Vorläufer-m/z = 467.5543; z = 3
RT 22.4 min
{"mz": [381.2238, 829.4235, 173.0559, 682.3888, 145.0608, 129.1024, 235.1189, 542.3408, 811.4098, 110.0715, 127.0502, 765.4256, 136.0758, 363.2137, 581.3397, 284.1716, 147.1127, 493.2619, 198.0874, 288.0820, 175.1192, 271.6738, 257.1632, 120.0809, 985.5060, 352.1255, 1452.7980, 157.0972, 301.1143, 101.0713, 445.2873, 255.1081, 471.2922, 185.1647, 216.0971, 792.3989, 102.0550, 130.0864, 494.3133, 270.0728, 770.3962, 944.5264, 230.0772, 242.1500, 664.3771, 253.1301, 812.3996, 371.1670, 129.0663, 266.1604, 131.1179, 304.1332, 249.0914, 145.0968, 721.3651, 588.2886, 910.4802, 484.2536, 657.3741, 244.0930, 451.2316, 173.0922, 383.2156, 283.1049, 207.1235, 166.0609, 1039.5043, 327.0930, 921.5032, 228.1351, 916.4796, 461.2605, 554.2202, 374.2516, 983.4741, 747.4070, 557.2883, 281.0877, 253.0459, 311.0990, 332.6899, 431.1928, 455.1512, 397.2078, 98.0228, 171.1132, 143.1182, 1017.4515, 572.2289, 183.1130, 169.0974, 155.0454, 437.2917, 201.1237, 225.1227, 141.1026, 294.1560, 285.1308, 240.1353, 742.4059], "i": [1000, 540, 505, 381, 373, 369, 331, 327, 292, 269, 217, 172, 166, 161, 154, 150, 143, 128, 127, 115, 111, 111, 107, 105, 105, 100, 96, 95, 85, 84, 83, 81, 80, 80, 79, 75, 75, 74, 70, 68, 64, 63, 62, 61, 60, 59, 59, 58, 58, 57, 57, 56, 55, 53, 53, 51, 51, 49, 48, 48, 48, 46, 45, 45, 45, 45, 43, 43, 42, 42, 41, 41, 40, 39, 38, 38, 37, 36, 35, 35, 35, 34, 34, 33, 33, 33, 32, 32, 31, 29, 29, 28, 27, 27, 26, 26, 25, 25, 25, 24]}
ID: DGDGAGVM[Oxidation]TSIPHK (99%)
PTMs: oxidation on M8
Chemical formula: C57H93N17O22S
Precursor error: +0.6 ppm
Explained intensity: 65%
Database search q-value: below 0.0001
Source protein: Glutamate synthase [NADH] (SMACR_02431, A0A8S8ZNE8)
Position in protein: 93-106
Taxon: Sordaria macrospora
Stretches of unproven order: D1-G2, G4-A5, G6-V7
What each peak is: 101.0713 -> internal-GA-CO | 110.0715 -> Imm-H | 129.0663 -> internal-GA | 129.1024 -> y1-H2O | 130.0864 -> y1-NH3 | 145.0608 -> a2 | 147.1127 -> y1 | 155.0454 -> b2-H2O | 157.0972 -> internal-GV | 173.0559 -> b2 | 183.1130 -> internal-SI-H2O | 201.1237 -> internal-SI | 207.1235 -> internal-PH-CO | 228.1351 -> internal-AGV | 230.0772 -> internal-GDG | 235.1189 -> internal-PH | 244.0930 -> internal-DGA | 249.0914 -> internal-M[Oxidation]T | 266.1604 -> y2-H2O | 270.0728 -> b3-H2O | 284.1716 -> y2 | 288.0820 -> b3 | 301.1143 -> internal-GDGA | 304.1332 -> internal-GVM[Oxidation] | 327.0930 -> b4-H2O | 332.6899 -> y6-H2O++ | 363.2137 -> y3-H2O | 381.2238 -> y3 | 455.1512 -> b6-H2O | 461.2605 -> y9-CH4SO++ | 484.2536 -> y9-H2O++ | 493.2619 -> y9++ | 494.3133 -> y4 | 554.2202 -> b7-H2O | 557.2883 -> y11++ | 572.2289 -> b7 | 581.3397 -> y5 | 664.3771 -> y6-H2O | 682.3888 -> y6 | 765.4256 -> y7-CH4SO | 811.4098 -> y7-H2O | 812.3996 -> y7-NH3 | 829.4235 -> y7 | 910.4802 -> y8-H2O | 985.5060 -> y9

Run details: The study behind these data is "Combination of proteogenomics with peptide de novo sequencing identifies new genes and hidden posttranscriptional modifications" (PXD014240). Source species: Sordaria macrospora. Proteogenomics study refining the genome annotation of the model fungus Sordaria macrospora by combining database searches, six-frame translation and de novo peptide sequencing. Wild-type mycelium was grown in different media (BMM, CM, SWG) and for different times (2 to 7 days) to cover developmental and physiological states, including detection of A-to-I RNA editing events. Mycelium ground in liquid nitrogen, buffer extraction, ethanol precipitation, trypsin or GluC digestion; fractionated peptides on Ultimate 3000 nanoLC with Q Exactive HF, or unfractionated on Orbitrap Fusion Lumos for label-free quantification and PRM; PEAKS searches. Enzymatic digestion was performed using trypsin.